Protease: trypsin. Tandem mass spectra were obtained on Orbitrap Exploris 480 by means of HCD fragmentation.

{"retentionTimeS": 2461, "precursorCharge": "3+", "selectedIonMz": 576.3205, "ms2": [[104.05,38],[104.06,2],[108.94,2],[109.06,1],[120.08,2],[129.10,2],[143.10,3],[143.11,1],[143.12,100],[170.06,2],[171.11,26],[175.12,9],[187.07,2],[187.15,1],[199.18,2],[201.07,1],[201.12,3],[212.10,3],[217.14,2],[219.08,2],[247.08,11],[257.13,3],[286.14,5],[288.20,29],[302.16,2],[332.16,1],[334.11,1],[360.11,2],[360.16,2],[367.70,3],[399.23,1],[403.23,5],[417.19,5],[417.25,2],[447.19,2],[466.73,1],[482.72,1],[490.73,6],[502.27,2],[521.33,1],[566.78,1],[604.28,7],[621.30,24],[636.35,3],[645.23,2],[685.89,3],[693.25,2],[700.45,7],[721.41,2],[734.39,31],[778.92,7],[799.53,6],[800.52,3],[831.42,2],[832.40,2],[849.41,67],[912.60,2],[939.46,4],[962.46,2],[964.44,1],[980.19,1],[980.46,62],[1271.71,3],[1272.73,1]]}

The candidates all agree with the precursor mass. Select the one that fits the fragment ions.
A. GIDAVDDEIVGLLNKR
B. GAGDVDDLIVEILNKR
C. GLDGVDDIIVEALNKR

A, which is GIDAVDDEIVGLLNKR. Match counts for b and y ions: 13 for A, 2 for B and 6 for C.

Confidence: secure, 99%
Marked peaks:
y1	175.12
y3	417.25
y6	700.45
y7	799.53
y8	912.60
y9^2	521.33
y11	1271.71
y11^2	636.35
y12^2	685.89
y13^2	721.41
y14^2	778.92
b2	171.11
b3	286.14
a2	143.12
DDE internal	360.11